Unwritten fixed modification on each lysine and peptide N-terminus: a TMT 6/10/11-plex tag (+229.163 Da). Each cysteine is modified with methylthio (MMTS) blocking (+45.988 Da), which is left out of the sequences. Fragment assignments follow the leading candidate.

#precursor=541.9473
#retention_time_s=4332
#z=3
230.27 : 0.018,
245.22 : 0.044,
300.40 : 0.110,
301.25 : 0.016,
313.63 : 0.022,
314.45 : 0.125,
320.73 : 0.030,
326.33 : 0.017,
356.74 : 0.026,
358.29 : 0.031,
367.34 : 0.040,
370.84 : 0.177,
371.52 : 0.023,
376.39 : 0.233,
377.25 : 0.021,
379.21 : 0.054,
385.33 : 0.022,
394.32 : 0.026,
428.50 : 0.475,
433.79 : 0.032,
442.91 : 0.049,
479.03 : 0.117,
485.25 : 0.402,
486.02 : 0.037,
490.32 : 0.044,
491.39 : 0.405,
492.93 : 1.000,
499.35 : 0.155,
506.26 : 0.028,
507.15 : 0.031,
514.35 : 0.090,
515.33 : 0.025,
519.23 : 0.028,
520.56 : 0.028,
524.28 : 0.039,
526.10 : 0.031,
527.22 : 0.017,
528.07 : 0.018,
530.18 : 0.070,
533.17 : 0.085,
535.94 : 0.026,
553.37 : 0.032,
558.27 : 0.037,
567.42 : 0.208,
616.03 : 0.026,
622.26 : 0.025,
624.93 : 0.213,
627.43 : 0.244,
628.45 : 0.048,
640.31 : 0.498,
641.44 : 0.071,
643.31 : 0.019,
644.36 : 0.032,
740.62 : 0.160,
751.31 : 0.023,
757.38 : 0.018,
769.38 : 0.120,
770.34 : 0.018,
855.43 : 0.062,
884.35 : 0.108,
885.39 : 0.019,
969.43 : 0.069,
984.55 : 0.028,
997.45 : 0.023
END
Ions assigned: 376.39 = y1, 491.39 = y2, 640.31 = y3, 320.73 = y3²⁺, 769.38 = y4, 385.33 = y4²⁺, 884.35 = y5, 442.91 = y5²⁺, 997.45 = y6, 499.35 = y6²⁺, 367.34 = b1, 514.35 = b2, 627.43 = b3, 314.45 = b3²⁺, 740.62 = b4, 370.84 = b4²⁺, 428.50 = b5²⁺, 984.55 = b6, 492.93 = b6²⁺, 567.42 = b7²⁺, 624.93 = b8²⁺, 358.29 = y1-H2O, 377.25 = y1 iso1, 515.33 = b2 iso1, 628.45 = b3 iso1, 641.44 = y3 iso1, 770.34 = y4 iso1, 885.39 = y5 iso1
Proposed peptide: HFILDECDK
Reliability: secure, 99%
Not ruled out: none
Mods: only the fixed ones; Error: -0.1 ppm; Cleavages seen: 8 of 8; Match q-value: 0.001; From protein: Spliceosome RNA helicase DDX39B (DDX39B, Q13838); Taxon: Homo sapiens; Measured neutral mass: 1622.820 Da; Residues the ladder does not order: none

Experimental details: In terms of species, the sample is from Homo sapiens. Digestion: trypsin. Acquisition details: instrument Orbitrap Fusion Lumos, fragmentation CID. Fragments were measured at unit resolution, so match them within 0.5 m/z.